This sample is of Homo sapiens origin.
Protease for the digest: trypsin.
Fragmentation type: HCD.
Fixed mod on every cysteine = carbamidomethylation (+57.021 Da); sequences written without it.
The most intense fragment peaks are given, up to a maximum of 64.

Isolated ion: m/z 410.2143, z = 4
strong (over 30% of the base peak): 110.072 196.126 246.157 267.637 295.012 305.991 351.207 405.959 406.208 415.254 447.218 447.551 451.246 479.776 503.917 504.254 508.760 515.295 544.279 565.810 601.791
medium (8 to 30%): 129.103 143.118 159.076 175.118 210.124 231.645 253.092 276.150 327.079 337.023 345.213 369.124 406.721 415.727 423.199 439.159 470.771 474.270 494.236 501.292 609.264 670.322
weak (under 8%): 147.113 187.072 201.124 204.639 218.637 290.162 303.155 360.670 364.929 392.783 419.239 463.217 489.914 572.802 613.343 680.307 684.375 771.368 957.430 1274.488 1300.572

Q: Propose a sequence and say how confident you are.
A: KGIHDADAEARVEAR
P(correct): 0.99

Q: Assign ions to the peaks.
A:
y6++	351.207
y9++	508.760
y8++	451.246
y11++	601.791
p-NH3++++ isotope	406.208
imm H	110.072
p-NH3++++	405.959
y10++	544.279
b5-NH3++	267.637
y2	246.157
y12+++ isotope	447.551
y12+++	447.218
y14+++ isotope	504.254
y14+++	503.917
y12++	670.322
y7++	415.727
y7-H2O++	406.721
int GIHD	423.199
int HD	253.092
int HDAD	439.159
y1	175.118
b5++	276.150
y4	474.270
b4-NH3++	210.124
int DA-CO	159.076
int DA	187.072
y6-NH3	684.375
b7-NH3++	360.670
b4-NH3	419.239
y5-NH3	613.343
b4++	218.637
b6-NH3++	303.155

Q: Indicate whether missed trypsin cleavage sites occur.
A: The number of missed sites is 2: after K1 and R11.

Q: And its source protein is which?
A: CLIP-associating protein 2 (CLASP2, O75122), residues 261 to 275.